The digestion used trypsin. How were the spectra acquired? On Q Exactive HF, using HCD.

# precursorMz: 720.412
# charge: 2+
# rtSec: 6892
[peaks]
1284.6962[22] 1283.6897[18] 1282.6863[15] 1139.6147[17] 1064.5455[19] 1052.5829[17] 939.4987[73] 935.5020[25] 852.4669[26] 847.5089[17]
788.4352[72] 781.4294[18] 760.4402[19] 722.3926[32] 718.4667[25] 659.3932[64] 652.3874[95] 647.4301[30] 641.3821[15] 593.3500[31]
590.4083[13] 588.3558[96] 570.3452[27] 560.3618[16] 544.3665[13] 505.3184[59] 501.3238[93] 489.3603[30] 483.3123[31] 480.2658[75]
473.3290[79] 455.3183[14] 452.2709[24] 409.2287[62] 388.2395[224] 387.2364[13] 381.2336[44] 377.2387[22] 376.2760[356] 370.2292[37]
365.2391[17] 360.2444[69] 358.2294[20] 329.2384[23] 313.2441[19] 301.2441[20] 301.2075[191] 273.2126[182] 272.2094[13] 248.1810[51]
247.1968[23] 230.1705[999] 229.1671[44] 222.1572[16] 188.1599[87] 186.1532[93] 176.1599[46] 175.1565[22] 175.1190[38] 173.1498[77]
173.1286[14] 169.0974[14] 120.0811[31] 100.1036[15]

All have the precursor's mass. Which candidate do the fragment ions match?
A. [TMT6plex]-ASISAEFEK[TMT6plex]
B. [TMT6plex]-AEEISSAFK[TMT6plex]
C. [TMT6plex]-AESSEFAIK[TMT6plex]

The answer is A, [TMT6plex]-ASISAEFEK[TMT6plex].

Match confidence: 0.99
Identified fragments:
120.0811  imm. F
230.1705  cleaved tag
273.2126  a1
301.2075  b1
360.2444  a2
370.2292  b2-H2O
376.2760  y1
388.2395  b2
473.3290  a3
483.3123  b3-H2O
501.3238  b3
505.3184  y2
560.3618  a4
570.3452  b4-H2O
588.3558  b4
641.3821  b5-H2O
652.3874  y3
659.3932  b5
760.4402  a6
781.4294  y4
788.4352  b6
852.4669  y5
935.5020  b7
939.4987  y6
1052.5829  y7
1064.5455  b8
1139.6147  y8